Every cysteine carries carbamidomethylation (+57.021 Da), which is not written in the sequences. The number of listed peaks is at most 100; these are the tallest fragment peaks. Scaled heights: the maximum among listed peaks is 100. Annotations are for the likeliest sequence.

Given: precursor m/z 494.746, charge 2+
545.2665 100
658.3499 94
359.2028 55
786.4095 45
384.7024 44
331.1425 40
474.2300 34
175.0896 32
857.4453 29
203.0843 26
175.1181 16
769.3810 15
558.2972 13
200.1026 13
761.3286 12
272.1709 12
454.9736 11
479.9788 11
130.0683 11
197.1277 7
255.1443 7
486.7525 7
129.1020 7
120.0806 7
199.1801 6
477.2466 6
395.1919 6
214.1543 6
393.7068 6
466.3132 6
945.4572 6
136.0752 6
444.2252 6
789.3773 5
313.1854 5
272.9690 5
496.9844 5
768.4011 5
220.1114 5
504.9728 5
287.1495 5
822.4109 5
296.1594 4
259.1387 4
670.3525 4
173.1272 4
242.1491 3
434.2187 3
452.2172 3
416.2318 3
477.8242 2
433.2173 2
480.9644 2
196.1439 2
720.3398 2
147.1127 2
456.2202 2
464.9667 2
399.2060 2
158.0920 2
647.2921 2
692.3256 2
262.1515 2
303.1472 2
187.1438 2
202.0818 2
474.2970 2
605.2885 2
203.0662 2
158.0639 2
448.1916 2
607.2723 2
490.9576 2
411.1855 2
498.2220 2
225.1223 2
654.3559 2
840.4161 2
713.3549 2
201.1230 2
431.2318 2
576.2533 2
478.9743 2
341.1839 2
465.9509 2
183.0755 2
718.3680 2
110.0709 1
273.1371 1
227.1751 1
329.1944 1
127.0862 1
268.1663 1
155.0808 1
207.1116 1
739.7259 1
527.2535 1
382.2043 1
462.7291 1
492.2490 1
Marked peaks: {"175.12": "y1", "272.17": "y2", "359.20": "y3", "474.23": "y4", "545.27": "y5", "273.14": "y5^2", "658.35": "y6", "786.41": "y7", "393.71": "y7^2", "857.45": "y8", "203.08": "b2", "331.14": "b3", "444.23": "b4", "158.09": "y1-NH3", "255.14": "y2-NH3", "456.22": "y4-H2O", "527.25": "y5-H2O", "768.40": "y7-H2O", "769.38": "y7-NH3", "384.70": "y7-H2O^2", "840.42": "y8-NH3", "175.09": "a2", "303.15": "a3", "416.23": "a4", "200.10": "internal-AQ", "203.07": "internal-DS", "214.15": "internal-QL-CO", "242.15": "internal-QL", "313.19": "internal-AQL"}
First choice: MAQLADSPR, 99%
Mods: none
Calculated mass: 987.4808 Da
Intensity explained: 70%
Bond coverage: 8 of 8
Protein: Tubby-related protein 4 (TULP4, Q9NRJ4)
Residues: 998-1006
Protein's organism: Homo sapiens
Measured neutral mass: 987.477 Da

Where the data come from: Organism(s): Homo sapiens. Protease used: trypsin. Fragmentation method: HCD.